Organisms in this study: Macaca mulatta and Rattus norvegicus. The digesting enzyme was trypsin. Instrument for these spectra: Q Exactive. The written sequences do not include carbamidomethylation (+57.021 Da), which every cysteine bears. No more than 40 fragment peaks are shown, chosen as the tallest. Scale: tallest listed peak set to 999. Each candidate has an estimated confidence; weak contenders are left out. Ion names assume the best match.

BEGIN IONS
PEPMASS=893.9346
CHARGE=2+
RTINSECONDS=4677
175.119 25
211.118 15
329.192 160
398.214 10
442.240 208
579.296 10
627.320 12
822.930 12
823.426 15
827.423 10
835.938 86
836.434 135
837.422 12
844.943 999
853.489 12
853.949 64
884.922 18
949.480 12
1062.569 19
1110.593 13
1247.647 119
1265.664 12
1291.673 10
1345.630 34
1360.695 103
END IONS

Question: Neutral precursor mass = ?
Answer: First m/z − 1.00728, then × 2: 1785.855 Da.

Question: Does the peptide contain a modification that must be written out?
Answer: Yes, the following: phosphorylation on S13.

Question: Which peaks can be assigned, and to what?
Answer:
  844.943 prec-H3PO4²⁺
  442.240 b4
  329.192 y3
  1247.647 y12-H3PO4
  1360.695 b13-H3PO4
  1345.630 y12
  175.119 y1
  1062.569 b10
  884.922 prec-H2O²⁺
  211.118 b2-NH3
  1110.593 y11-H3PO4
  949.480 b9
  627.320 y6-H3PO4
  853.489 y8-H3PO4
  1291.673 b12
  579.296 b5
  398.214 y4-H3PO4

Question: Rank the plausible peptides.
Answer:
1. ARVDHGAEIITQS[Phospho]PGR: 99%

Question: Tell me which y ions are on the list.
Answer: y1, y3 and y12.

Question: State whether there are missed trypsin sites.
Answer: 1, on the C-terminal side of R2.

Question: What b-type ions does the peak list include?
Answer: b4, b5, b9, b10 and b12.

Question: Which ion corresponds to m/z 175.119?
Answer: mz=175.119; ion=y1; description=the last residue (R), charge 1+